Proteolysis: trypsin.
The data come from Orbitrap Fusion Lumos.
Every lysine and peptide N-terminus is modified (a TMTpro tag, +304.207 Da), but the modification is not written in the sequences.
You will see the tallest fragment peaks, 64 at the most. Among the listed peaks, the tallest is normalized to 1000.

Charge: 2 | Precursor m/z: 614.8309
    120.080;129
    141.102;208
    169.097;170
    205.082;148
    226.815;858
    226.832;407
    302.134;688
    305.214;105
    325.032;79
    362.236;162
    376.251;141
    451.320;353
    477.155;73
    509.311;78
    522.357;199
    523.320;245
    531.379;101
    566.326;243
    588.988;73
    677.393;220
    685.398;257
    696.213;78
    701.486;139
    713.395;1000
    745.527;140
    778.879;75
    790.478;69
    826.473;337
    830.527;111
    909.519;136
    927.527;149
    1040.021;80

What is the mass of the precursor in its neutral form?
The value is 1227.647 Da, the product of (m/z − 1.00728) and 2.

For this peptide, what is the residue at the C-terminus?
The residue is aspartate (D).

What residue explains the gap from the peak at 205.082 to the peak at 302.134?
The match is proline (P): gap 97.052, residue mass 97.053.

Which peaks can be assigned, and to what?
y2 +AD = 205.082 | y3 +P = 302.134 | b1 +G = 362.236 | b3 +FG = 566.326 | b4 +F = 713.395 | b5 +I = 826.473 | b6 +T = 927.527 | b6-H2O = 909.519 | a4 = 685.398 | int. PA-CO = 141.102 | int. PA = 169.097 | F immonium = 120.080 | whole tag = 305.214

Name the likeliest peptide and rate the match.
GFGFITPAD, very high, 99%

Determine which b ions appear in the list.
b1, b3, b4, b5 and b6.

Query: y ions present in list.
y2 and y3.